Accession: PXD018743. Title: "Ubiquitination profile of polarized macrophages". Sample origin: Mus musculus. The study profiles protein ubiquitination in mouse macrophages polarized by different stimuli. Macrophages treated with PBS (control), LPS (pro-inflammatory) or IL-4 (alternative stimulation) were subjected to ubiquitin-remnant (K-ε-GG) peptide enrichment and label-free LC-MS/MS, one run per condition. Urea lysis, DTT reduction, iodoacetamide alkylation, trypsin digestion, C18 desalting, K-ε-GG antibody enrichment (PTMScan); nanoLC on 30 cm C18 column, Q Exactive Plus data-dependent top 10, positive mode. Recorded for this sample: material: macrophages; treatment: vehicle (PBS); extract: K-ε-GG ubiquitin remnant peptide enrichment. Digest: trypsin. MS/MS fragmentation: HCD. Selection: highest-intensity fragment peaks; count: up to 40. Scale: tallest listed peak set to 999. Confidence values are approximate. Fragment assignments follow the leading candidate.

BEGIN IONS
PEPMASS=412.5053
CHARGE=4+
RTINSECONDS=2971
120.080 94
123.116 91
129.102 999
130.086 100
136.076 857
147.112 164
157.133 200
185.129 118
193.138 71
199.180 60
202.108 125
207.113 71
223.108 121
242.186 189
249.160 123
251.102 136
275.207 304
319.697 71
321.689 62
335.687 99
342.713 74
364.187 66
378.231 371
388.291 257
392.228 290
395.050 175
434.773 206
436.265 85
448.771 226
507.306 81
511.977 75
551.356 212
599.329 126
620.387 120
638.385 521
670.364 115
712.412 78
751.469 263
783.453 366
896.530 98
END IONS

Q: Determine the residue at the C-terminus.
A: Lysine (K)

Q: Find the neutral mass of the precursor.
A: 1645.992 Da. Working: subtract the proton mass 1.00728 from the m/z, then multiply by 4.

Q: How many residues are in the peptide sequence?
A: Length: 14 residues.

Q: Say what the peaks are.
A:
mz,ion
147.112,y1
275.207,y2
388.291,y3
551.356,y4
638.385,y5
319.697,y5^2
751.469,y6
511.977,y13^3
185.129,b2
620.387,b6
783.453,b7
392.228,b7^2
896.530,b8
448.771,b8^2
129.102,y1-H2O
130.086,y1-NH3
157.133,a2
223.108,int(SY-CO)
242.186,int(LK)
251.102,int(SY)
364.187,int(ISY)
436.265,int(AKVH)
136.076,Y immonium

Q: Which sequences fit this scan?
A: LAKVHAYIISYLKK
Match confidence: 99%
Also possible: nothing close

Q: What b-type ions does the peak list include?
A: b2, b6, b7 and b8.